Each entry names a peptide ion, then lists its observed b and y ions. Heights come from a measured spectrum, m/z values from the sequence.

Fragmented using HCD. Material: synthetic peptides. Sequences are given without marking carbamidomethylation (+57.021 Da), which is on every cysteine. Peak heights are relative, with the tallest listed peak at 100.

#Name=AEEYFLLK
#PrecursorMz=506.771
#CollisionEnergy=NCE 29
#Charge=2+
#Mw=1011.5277
• 147.113 → 31 <y1>
• 201.087 → 46 <b2>
• 260.197 → 18 <y2>
• 373.281 → 15 <y3>
• 520.349 → 24 <y4>
• 683.413 → 32 <y5>
• 812.455 → 100 <y6>
• 941.498 → 13 <y7>
//

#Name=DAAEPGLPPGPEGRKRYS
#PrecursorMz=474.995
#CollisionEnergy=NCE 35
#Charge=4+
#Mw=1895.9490
• 106.050 → 3 <y1>
• 187.071 → 10 <b2>
• 258.108 → 10 <b3>
• 382.872 → 10 <y10^3>
• 383.720 → 6 <y6^2>
• 387.151 → 11 <b4>
• 415.223 → 44 <y11^3>
• 496.767 → 3 <y8^2>
• 504.276 → 2 <y14^3>
• 525.278 → 13 <y9^2>
• 541.225 → 9 <b6>
• 553.309 → 2 <y4>
• 573.804 → 100 <y10^2>
• 622.331 → 53 <y11^2>
• 654.309 → 4 <b7>
• 707.383 → 2 <y13^2>
• 755.910 → 2 <y14^2>
//

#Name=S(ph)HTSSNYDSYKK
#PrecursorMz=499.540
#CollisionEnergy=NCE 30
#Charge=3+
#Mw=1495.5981
• 147.113 → 11 <y1>
• 263.155 → 23 <y4^2>
• 275.208 → 14 <y2>
• 305.065 → 7 <b2>
• 320.669 → 11 <y5^2>
• 402.200 → 20 <y6^2>
• 406.112 → 3 <b3>
• 429.145 → 8 <b7^2>
• 438.271 → 12 <y3>
• 459.222 → 4 <y7^2>
• 493.144 → 10 <b4>
• 525.303 → 65 <y4>
• 546.254 → 3 <y9^2>
• 580.176 → 9 <b5>
• 596.778 → 7 <y10^2>
• 640.330 → 100 <y5>
• 694.219 → 41 <b6>
• 803.393 → 34 <y6>
• 917.436 → 3 <y7>
• 972.310 → 3 <b8>
//

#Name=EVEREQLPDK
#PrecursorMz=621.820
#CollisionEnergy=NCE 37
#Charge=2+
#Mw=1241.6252
• 147.113 → 42 <y1>
• 229.118 → 5 <b2>
• 262.140 → 40 <y2>
• 358.161 → 1 <b3>
• 359.193 → 100 <y3>
• 386.185 → 2 <b6^2>
• 442.727 → 1 <b7^2>
• 443.243 → 3 <y7^2>
• 472.277 → 8 <y4>
• 514.262 → 9 <b4>
• 557.299 → 4 <y9^2>
• 600.335 → 2 <y5>
• 643.305 → 17 <b5>
• 729.378 → 2 <y6>
• 771.363 → 70 <b6>
• 884.447 → 67 <b7>
• 1014.521 → 7 <y8>
• 1096.527 → 27 <b9>
//

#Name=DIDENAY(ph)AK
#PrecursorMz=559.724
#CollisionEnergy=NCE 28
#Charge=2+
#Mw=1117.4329
• 147.113 → 2 <y1>
• 218.150 → 4 <y2>
• 229.118 → 23 <b2>
• 344.145 → 10 <b3>
• 445.668 → 1 <y7^2>
• 461.180 → 13 <y3>
• 473.188 → 2 <b4>
• 502.210 → 1 <y8^2>
• 532.217 → 15 <y4>
• 646.260 → 27 <y5>
• 658.268 → 1 <b6>
• 775.302 → 15 <y6>
• 890.329 → 100 <y7>
//

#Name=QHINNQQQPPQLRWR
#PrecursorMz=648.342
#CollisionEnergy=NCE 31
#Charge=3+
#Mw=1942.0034
• 175.119 → 10 <y1>
• 266.125 → 10 <b2>
• 361.198 → 6 <y2>
• 379.209 → 8 <b3>
• 428.251 → 3 <y6^2>
• 476.777 → 31 <y7^2>
• 540.807 → 3 <y8^2>
• 604.836 → 9 <y9^2>
• 668.865 → 14 <y10^2>
• 725.887 → 24 <y11^2>
• 782.908 → 99 <y12^2>
• 839.450 → 100 <y13^2>
• 952.548 → 4 <y7>
//

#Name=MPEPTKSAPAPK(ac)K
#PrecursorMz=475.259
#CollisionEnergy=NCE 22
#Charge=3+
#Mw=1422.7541
• 147.113 → 2 <y1>
• 229.101 → 4 <b2>
• 291.684 → 26 <y5^2>
• 327.203 → 5 <y6^2>
• 342.673 → 1 <b6^2>
• 358.143 → 8 <b3>
• 386.189 → 1 <b7^2>
• 414.271 → 11 <y3>
• 421.707 → 19 <b8^2>
• 470.234 → 3 <b9^2>
• 485.308 → 3 <y4>
• 505.752 → 3 <b10^2>
• 533.816 → 39 <y10^2>
• 556.244 → 2 <b5>
• 582.361 → 31 <y5>
• 598.338 → 16 <y11^2>
• 639.332 → 2 <b12^2>
• 646.864 → 100 <y12^2>
• 653.398 → 2 <y6>
• 684.339 → 4 <b6>
• 740.430 → 3 <y7>
• 842.408 → 8 <b8>
• 1066.625 → 2 <y10>
//

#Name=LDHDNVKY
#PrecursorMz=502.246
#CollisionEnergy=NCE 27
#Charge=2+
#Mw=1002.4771
• 182.081 → 27 <y1>
• 229.118 → 7 <b2>
• 310.176 → 24 <y2>
• 366.177 → 11 <b3>
• 388.190 → 59 <y6^2>
• 409.245 → 2 <y3>
• 411.709 → 17 <b7^2>
• 445.704 → 26 <y7^2>
• 481.204 → 10 <b4>
• 523.287 → 4 <y4>
• 595.247 → 25 <b5>
• 638.314 → 11 <y5>
• 694.315 → 100 <b6>
• 775.373 → 13 <y6>
• 822.410 → 9 <b7>
• 890.400 → 8 <y7>
//